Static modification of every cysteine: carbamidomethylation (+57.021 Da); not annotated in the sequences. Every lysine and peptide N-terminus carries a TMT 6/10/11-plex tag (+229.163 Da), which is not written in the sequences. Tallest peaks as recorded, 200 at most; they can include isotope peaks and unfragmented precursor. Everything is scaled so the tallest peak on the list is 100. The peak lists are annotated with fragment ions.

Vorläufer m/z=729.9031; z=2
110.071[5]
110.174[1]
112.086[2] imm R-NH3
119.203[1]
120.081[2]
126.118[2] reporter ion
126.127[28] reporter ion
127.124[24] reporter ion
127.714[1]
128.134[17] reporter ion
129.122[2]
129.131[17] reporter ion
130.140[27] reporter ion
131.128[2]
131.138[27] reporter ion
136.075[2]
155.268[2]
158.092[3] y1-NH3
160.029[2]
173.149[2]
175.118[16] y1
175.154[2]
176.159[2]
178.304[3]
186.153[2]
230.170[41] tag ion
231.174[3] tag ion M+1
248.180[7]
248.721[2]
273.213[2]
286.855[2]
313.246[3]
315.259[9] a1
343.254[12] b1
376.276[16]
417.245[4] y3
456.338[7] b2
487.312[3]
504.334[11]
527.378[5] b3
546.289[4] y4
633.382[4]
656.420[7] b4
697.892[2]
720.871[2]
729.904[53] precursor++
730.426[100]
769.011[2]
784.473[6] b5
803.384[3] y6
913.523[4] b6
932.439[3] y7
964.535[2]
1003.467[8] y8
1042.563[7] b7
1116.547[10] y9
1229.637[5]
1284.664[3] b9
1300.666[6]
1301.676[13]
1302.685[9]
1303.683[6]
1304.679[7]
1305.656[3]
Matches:
1. LLAEQEELER	99%
Formula: C60[13C]4H108N15[15N]O22
Theoretical neutral mass: 1457.7929 Da
Bonds covered: 8 of 9
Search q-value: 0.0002
Precursor neutral mass: 1457.792 Da

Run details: Species listed for the study: Homo sapiens and Mus musculus. The sample: method: TMT isobaric labelling, high pH reversed-phase fractionation, nanoLC-MS/MS DDA; fraction: fraction 7. Protease for the digest: trypsin. MS2 fragmentation method: HCD.